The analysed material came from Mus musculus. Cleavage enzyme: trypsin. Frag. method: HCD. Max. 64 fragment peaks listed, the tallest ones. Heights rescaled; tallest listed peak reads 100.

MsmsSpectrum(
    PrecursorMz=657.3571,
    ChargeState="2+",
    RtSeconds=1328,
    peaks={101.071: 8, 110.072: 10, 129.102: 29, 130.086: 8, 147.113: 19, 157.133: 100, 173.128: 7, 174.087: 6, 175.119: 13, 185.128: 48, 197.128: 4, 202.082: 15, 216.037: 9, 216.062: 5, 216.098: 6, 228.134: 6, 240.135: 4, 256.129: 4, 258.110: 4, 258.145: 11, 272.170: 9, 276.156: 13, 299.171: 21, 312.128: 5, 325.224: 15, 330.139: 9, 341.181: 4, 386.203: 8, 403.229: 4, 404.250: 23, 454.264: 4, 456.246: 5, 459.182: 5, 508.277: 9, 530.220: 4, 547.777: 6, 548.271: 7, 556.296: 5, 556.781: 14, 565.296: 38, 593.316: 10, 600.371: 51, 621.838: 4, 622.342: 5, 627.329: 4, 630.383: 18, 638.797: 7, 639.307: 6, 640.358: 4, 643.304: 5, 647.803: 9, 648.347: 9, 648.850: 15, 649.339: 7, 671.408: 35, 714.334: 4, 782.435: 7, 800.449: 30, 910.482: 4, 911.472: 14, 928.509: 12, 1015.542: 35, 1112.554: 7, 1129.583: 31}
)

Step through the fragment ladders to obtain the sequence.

Since the precursor at m/z 657.3571 has charge 2+, its neutral mass is 1312.700 Da.

y series, C-terminal residue first, counted from water plus a proton (19.018):
y1 147.113: +128.095 = K
y2 276.156: +129.043 = E
y3 404.250: +128.094 = K
y5 600.371: +196.121 = perhaps P + V (order unknown)
y6 671.408: +71.037 = A
y7 800.449: +129.041 = E
y8 928.509: +128.060 = Q
y9 1015.542: +87.033 = S
y10 1129.583: +114.041 = N
Last y ion to MH+: 184.12 = perhaps A + L/I (order unknown)

Stepping through the b ions from the N-terminus, beginning from a proton (1.007):
b2 185.128: +184.121 = perhaps A + L/I (order unknown)
b3 299.171: +114.043 = N
b4 386.203: +87.032 = S
b6 643.304: +257.101 = perhaps A + W, or C(+57.02) + P, or E + Q (order unknown)
b7 714.334: +71.030 = A

So far the sequence reads <gap 184.121>NSQEA<gap 196.121>KEK, with masses in place of the unread parts.

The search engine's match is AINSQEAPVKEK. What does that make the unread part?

184.121 Da is AI, whose residues add up to 184.121.
196.121 Da is PV, whose residues add up to 196.121.
Total: 1312.699 Da calculated, 1312.700 Da from the precursor.

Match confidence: 99%
Assigned peaks:
* 101.071 = Imm-Q
* 129.102 = y1-H2O
* 130.086 = y1-NH3
* 147.113 = y1
* 157.133 = a2
* 174.087 = internal NS-CO
* 185.128 = b2
* 197.128 = internal PV
* 202.082 = internal NS
* 216.098 = internal SQ
* 228.134 = internal IN
* 258.110 = internal QE
* 258.145 = y2-H2O
* 276.156 = y2
* 299.171 = b3
* 312.128 = internal NSQ-H2O
* 325.224 = internal PVK
* 330.139 = internal NSQ
* 386.203 = b4
* 404.250 = y3
* 454.264 = internal PVKE
* 456.246 = y8-NH3(2+)
* 459.182 = internal NSQE
* 508.277 = y9(2+)
* 556.781 = y10-NH3(2+)
* 565.296 = y10(2+)
* 600.371 = y5
* 621.838 = y11(2+)
* 622.342 = y11(2+) isotope
* 643.304 = b6
* 648.347 = prec-H2O(2+)
* 671.408 = y6
* 714.334 = b7
* 782.435 = y7-H2O
* 800.449 = y7
* 928.509 = y8
* 1015.542 = y9
* 1112.554 = y10-NH3
* 1129.583 = y10